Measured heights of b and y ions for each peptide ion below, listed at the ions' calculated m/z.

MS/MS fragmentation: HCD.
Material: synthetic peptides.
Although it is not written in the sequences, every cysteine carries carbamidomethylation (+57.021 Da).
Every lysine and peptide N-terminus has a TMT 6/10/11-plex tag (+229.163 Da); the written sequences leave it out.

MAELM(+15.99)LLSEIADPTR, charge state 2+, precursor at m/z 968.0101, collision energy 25
```text
  175.1190=4 [y1]
  361.2107=9 [b1]
  373.2194=100 [y3]
  432.2478=5 [b2]
  488.2463=3 [y4]
  559.2834=3 [y5]
  561.2904=11 [b3]
  672.3675=6 [y6]
  674.3745=6 [b4]
  801.4101=2 [y7]
  821.4099=4 [b5]
  888.4421=7 [y8]
  934.4940=4 [b6]
  1001.5262=4 [y9]
  1047.5780=6 [b7]
  1114.6102=3 [y10]
  1134.6100=1 [b8]
  1261.6456=2 [y11]
  1263.6526=5 [b9]
  1376.7367=4 [b10]
  1447.7738=4 [b11]
  1503.7723=2 [y13]
  1562.8008=30 [b12]
  1574.8094=3 [y14]
```

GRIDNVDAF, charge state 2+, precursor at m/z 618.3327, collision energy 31
```text
  166.0863=7 [y1]
  237.1234=4 [y2]
  336.2055=34 [b4^2+]
  393.2270=7 [b5^2+]
  442.7612=5 [b6^2+]
  500.2747=100 [b7^2+]
  535.7932=18 [b8^2+]
  671.4038=5 [b4]
  785.4467=1 [b5]
  884.5151=3 [b6]
  999.5421=8 [b7]
  1070.5792=2 [b8]
```

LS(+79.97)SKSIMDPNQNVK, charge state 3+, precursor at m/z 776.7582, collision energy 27
```text
  343.2543=3 [b1]
  376.2757=10 [y1]
  464.7743=8 [y6^2+]
  475.3441=3 [y2]
  477.7749=4 [b4^2+]
  510.2526=2 [b2]
  521.2910=1 [b5^2+]
  522.2878=1 [y7^2+]
  577.8329=6 [b6^2+]
  589.3871=5 [y3]
  643.3532=9 [b7^2+]
  700.8667=100 [b8^2+]
  806.4146=1 [b10^2+]
  831.4886=1 [y5]
  870.4438=2 [b11^2+]
  910.0110=6 [y12^2+]
  928.5413=41 [y6]
  976.9995=2 [b13^2+]
  993.5102=1 [y13^2+]
  1043.5682=2 [y7]
  1174.6088=2 [y8]
  1400.7261=1 [b8]
```

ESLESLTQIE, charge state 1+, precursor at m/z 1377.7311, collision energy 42
```text
  148.0604=3 [y1]
  261.1445=1 [y2]
  359.2128=59 [b1]
  446.2448=86 [b2]
  559.3289=43 [b3]
  688.3715=100 [b4]
  775.4035=64 [b5]
  888.4876=12 [b6]
  989.5353=5 [b7]
  1117.5939=2 [b8]
```

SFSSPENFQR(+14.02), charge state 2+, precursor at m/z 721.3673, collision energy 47
```text
  189.1346=100 [y1]
  317.2022=61 [b1]
  464.2616=39 [y3]
  551.3027=42 [b3]
  578.3045=14 [y4]
  638.3347=60 [b4]
  707.3471=3 [y5]
  804.3999=10 [y6]
  864.4301=19 [b6]
  891.4319=3 [y7]
  978.4639=15 [y8]
  1125.5323=2 [y9]
```

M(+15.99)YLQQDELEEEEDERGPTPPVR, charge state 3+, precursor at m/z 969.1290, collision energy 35
```text
  175.1190=51 [y1]
  234.6501=1 [y4^2+]
  274.1874=1 [y2]
  333.7003=2 [y6^2+]
  371.2401=6 [y3]
  377.2056=11 [b1]
  440.2616=23 [y8^2+]
  468.2929=40 [y4]
  504.7829=100 [y9^2+]
  540.2689=10 [b2]
  562.2964=11 [y10^2+]
  569.3406=2 [y5]
  626.8177=13 [y11^2+]
  653.3530=12 [b3]
  666.3933=12 [y6]
  691.3389=15 [y12^2+]
  723.4148=42 [y7]
  755.8602=16 [y13^2+]
  781.4116=9 [b4]
  820.3815=3 [y14^2+]
  876.9236=13 [y15^2+]
  879.5159=4 [y8]
  909.4702=4 [b5]
  941.4449=39 [y16^2+]
  998.9584=6 [y17^2+]
  1008.5585=17 [y9]
  1024.4971=5 [b6]
  1062.9877=7 [y18^2+]
  1123.5854=3 [y10]
  1127.0170=8 [y19^2+]
  1183.5590=10 [y20^2+]
  1219.5470=2 [b18^2+]
  1265.0906=17 [y21^2+]
  1266.6238=2 [b8]
```

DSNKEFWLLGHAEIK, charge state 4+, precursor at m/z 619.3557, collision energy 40
```text
  345.1971=8 [b1]
  376.2757=58 [y1]
  413.7528=13 [y5^2+]
  432.2292=2 [b2]
  442.2636=5 [y6^2+]
  452.2686=11 [b4^2+]
  489.3598=44 [y2]
  516.7899=43 [b5^2+]
  546.2721=3 [b3]
  555.3477=1 [y8^2+]
  590.3242=92 [b6^2+]
  595.9944=2 [b11^3+]
  618.4024=50 [y3]
  648.3873=1 [y9^2+]
  662.6877=3 [b13^3+]
  683.3638=100 [b7^2+]
  689.4395=72 [y4]
  739.9058=78 [b8^2+]
  796.4479=24 [b9^2+]
  824.9586=41 [b10^2+]
  826.4984=8 [y5]
  883.5199=15 [y6]
  993.5279=2 [b13^2+]
  996.6039=5 [y7]
  1032.5726=2 [b5]
  1109.6880=2 [y8]
  1179.6410=4 [b6]
  1365.7203=2 [b7]
```

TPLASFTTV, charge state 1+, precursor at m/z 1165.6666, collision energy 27
```text
  331.2179=84 [b1]
  541.3547=43 [b3]
  554.2820=2 [y5]
  612.3918=79 [b4]
  625.3192=2 [y6]
  699.4238=61 [b5]
  835.4560=100 [y8]
  846.4922=74 [b6]
  947.5400=69 [b7]
  1048.5876=52 [b8]
```

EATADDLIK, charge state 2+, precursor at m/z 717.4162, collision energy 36
```text
  359.2128=53 [b1]
  376.2757=94 [y1]
  430.2499=28 [b2]
  489.3598=29 [y2]
  531.2976=29 [b3]
  602.3347=15 [b4]
  602.4438=74 [y3]
  832.3886=100 [b6]
  903.5349=20 [y6]
  945.4727=46 [b7]
  1004.5825=19 [y7]
  1058.5568=37 [b8]
  1075.6196=33 [y8]
```

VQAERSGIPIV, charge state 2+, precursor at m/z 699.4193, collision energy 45
```text
  118.0863=3 [y1]
  231.1703=75 [y2]
  328.2231=35 [y3]
  329.2386=100 [b1]
  407.2426=29 [b5^2+]
  435.7558=2 [y8^2+]
  441.3072=7 [y4]
  450.7587=10 [b6^2+]
  457.2972=76 [b2]
  479.2694=41 [b7^2+]
  528.3343=44 [b3]
  535.8114=7 [b8^2+]
  584.3378=9 [b9^2+]
  640.8798=1 [b10^2+]
  657.3769=40 [b4]
  741.4617=11 [y7]
  813.4780=6 [b5]
  870.5043=6 [y8]
  900.5101=3 [b6]
  957.5315=11 [b7]
  1069.6000=9 [y10]
  1070.6156=11 [b8]
```

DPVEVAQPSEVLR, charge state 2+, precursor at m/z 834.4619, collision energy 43
```text
  175.1190=39 [y1]
  288.2030=5 [y2]
  345.1971=100 [b1]
  387.2714=15 [y3]
  442.2499=11 [b2]
  516.3140=4 [y4]
  541.3184=13 [b3]
  603.3461=2 [y5]
  670.3609=47 [b4]
  700.3988=20 [y6]
  769.4293=20 [b5]
  828.4574=4 [y7]
  840.4664=17 [b6]
  899.4945=12 [y8]
  968.5250=12 [b7]
  998.5629=13 [y9]
  1127.6055=7 [y10]
  1226.6740=3 [y11]
  1323.7267=49 [y12]
```